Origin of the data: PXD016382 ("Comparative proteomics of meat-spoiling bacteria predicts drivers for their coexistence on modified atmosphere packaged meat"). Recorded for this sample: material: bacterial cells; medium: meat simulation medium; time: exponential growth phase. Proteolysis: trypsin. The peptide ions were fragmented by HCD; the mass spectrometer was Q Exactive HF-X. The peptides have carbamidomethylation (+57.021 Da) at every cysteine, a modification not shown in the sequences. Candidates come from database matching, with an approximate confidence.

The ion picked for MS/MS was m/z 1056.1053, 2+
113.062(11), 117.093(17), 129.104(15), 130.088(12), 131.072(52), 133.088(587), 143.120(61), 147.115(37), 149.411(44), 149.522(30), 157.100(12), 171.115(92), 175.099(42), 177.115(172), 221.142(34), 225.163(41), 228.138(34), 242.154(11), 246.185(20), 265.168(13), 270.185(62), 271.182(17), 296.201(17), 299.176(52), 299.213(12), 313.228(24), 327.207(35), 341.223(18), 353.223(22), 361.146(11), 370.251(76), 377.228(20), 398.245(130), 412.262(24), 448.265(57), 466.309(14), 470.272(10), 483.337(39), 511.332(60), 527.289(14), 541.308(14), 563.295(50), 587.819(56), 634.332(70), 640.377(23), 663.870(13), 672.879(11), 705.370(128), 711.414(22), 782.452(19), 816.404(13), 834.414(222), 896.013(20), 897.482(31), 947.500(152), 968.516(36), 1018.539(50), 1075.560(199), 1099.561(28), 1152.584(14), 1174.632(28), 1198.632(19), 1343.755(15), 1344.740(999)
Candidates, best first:
1. GLVGAIEAADAMVKAANVQLIG [90%]
Elemental formula: C92H159N25O29S; Precursor mass error: +23.9 ppm; Share of listed intensity explained: 18%; Measured neutral mass: 2110.196 Da; Cleavage: one end was not made by the enzyme; Residues the ladder does not order: G1-L2, A15-G22
Annotated peaks: 171.115 is b2, 270.185 is b3, 327.207 is b4, 398.245 is b5, 511.332 is b6, 640.377 is b7, 711.414 is b8, 782.452 is b9, 897.482 is b10, 968.516 is b11, 1099.561 is b12, 1198.632 is b13, 663.870 is b14++, 412.262 is y4-H2O, 143.120 is a2, 299.213 is a4, 370.251 is a5, 483.337 is a6